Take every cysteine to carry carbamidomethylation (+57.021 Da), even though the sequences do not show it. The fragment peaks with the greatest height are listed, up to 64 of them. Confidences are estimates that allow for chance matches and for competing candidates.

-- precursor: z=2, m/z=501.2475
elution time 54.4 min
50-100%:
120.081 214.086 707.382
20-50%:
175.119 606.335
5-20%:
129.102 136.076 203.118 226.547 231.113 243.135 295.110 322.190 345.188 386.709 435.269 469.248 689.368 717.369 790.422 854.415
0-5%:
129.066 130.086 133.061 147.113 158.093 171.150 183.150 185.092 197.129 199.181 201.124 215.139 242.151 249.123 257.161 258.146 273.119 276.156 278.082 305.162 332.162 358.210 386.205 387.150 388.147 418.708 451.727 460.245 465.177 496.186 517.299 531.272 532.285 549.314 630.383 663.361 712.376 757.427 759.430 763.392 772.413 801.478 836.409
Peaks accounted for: 175.119 [y1+ +R], 322.190 [y2+ +F], 435.269 [y3+ +I], 549.314 [y4+ +N], 606.335 [y5+ +G], 707.382 [y6+ +T], 854.415 [y7+ +M[Oxidation]], 295.110 [b2+ +FM[Oxidation]], 158.093 [y1-NH3+], 305.162 [y2-NH3+], 532.285 [y4-NH3+], 689.368 [y6-H2O+], 345.188 [y6-H2O++], 790.422 [y7-CH4SO+], 836.409 [y7-H2O+], 418.708 [y7-H2O++], 231.113 [b2-CH4SO+], 332.162 [b3-CH4SO+], 469.248 [precursor-CH4SO++], 273.119 [TGN internal], 386.205 [TGNI internal], 120.081 [imm F]
What it could be:
- FM[Oxidation]TGNIFR	very strong, 99%
Modified residues: oxidation on M2
Chemical formula: C45H68N12O12S
Calculated monoisotopic mass: 1000.4800 Da
Explained intensity: 58%
Bonds covered: 7 of 7
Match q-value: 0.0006
Organism: Fervidobacterium changbaicum

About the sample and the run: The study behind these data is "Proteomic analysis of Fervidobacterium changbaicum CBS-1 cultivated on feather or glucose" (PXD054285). Taxon: Fervidobacterium changbaicum. Experimental condition: strain: CBS-1; genome: CP026721. Proteins were proteolysed with trypsin. Acquisition instrument: Orbitrap Exploris 480.